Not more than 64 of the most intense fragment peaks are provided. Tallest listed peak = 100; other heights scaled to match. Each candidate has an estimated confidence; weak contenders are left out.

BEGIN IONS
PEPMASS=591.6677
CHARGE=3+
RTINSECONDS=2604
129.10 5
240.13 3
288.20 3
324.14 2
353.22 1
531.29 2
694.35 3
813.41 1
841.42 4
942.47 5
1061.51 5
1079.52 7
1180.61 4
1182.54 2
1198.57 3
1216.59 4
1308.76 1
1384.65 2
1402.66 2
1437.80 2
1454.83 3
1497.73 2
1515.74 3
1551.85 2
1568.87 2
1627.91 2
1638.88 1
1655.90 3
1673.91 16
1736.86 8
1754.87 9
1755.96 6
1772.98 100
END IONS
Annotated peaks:
- 1308.76: b10-17
- 1437.80: b11-17
- 1454.83: b11
- 1551.85: b12-17
- 1568.87: b12
- 1627.91: a13
- 1638.88: b13-17
- 1655.90: b13
- 1772.98: precursor
Top candidate: LRQLRNRLFQENSV (confidence 0.60); or anything else (confidence 0.40)

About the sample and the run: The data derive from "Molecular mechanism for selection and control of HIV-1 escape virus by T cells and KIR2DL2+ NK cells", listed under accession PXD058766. Species in the dataset: Homo sapiens and Human immunodeficiency virus 1. Sample conditions: strain: CD4.221-C*12:02; material: B lymphoblastoid cells; treatment: HIV-1 NL4-3 infection; genotype: virus wild type; time: 3 days post infection; extract: HLA class I peptides (W6/32 immunoprecipitation); fraction: odd fraction pool. The peptides were measured without protease digestion. MS used: Q Exactive HF.